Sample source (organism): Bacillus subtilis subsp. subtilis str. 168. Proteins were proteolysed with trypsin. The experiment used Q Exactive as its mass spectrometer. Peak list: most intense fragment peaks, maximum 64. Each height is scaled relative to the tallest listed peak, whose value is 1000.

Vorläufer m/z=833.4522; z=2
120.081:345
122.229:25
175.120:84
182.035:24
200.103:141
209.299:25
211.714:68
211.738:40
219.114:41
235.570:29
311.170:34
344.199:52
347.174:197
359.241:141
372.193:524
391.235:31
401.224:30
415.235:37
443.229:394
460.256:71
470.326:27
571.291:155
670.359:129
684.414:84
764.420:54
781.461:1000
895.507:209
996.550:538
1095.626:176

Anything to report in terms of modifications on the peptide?
Yes. Reportable: cyclisation to pyroglutamate on the N-terminus.

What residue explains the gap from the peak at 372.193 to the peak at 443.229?
The step is 71.036; alanine (A) has residue mass 71.037 and matches it.

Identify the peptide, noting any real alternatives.
(pyro)-QLFAQVTNPPIDAIR
Probability correct: 99%

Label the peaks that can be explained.
120.081 imm(F), 175.120 y1+, 200.103 internal AQ, 219.114 internal FA, 344.199 a3+, 347.174 internal FAQ, 359.241 y3+, 372.193 b3+, 391.235 y7++, 415.235 a4+, 443.229 b4+, 460.256 internal LFAQ, 571.291 b5+, 670.359 b6+, 684.414 y6+, 781.461 y7+, 895.507 y8+, 996.550 y9+, 1095.626 y10+

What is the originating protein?
Glutamate synthase [NADPH] large chain (gltA, P39812), residues 515 to 529.